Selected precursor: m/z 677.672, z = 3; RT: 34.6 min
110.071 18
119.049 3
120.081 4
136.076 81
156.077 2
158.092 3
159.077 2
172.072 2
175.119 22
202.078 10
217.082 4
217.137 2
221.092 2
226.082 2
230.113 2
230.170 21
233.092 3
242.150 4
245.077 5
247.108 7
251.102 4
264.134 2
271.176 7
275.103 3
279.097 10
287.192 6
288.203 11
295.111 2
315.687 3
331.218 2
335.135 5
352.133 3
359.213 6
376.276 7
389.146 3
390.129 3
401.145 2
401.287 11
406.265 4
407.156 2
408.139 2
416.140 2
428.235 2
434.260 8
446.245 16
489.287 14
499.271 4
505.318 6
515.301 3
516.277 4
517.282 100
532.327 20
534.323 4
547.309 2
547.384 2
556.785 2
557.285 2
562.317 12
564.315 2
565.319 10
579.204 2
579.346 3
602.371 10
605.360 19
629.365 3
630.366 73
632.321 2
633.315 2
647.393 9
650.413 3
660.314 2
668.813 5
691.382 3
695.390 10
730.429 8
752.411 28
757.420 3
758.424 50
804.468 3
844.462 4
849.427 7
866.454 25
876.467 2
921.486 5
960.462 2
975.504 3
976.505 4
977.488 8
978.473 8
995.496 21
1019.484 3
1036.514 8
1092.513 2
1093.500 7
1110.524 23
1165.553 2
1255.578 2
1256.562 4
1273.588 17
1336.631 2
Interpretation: [TMT6plex]-ESALQYDENGYMILR (0.99)
Modified residues: a TMT 6/10/11-plex tag on the N-terminus
Theoretical neutral mass: 2029.9982 Da
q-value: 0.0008
Observed mass: 2029.994 Da
Residues whose order the peaks leave open: none
Peaks accounted for: 136.076 [immonium Y], 158.092 [y1-NH3+], 159.077 [int. SA], 172.072 [int. NG], 175.119 [y1+], 217.082 [int. DE-CO], 221.092 [int. GY], 230.170 [intact tag], 242.150 [int. LQ], 245.077 [int. DE], 251.102 [int. YD-CO], 271.176 [y2-NH3+], 279.097 [int. YD], 288.203 [y2+], 295.111 [int. YM], 331.218 [a1+], 335.135 [int. NGY], 352.133 [int. GYM], 359.213 [b1+], 390.129 [int. YDE-H2O], 401.287 [y3+], 407.156 [int. QYD], 408.139 [int. YDE], 416.140 [int. DENG], 428.235 [b2-H2O+], 446.245 [b2+], 489.287 [a3+], 499.271 [b3-H2O+], 515.301 [y4-NH3+], 517.282 [b3+], 532.327 [y4+], 602.371 [a4+], 630.366 [b4+], 695.390 [y5+], 730.429 [a5+], 752.411 [y6+], 758.424 [b5+], 849.427 [y7-NH3+], 866.454 [y7+], 921.486 [b6+], 977.488 [y8-H2O+], 978.473 [y8-NH3+], 995.496 [y8+], 1019.484 [b7-NH3+], 1036.514 [b7+], 1092.513 [y9-H2O+], 1093.500 [y9-NH3+], 1110.524 [y9+], 1165.553 [b8+], 1255.578 [y10-H2O+], 1256.562 [y10-NH3+], 1273.588 [y10+], 1336.631 [b10+]

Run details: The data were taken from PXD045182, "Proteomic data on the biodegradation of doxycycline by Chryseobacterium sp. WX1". The sample originates from Chryseobacterium sp. P567. The sample: strain: WX1; material: cells; time: 24 h; medium: doxycycline degradation medium. The digest was prepared with trypsin. Spectra from Orbitrap Exploris 480, fragmentation method HCD.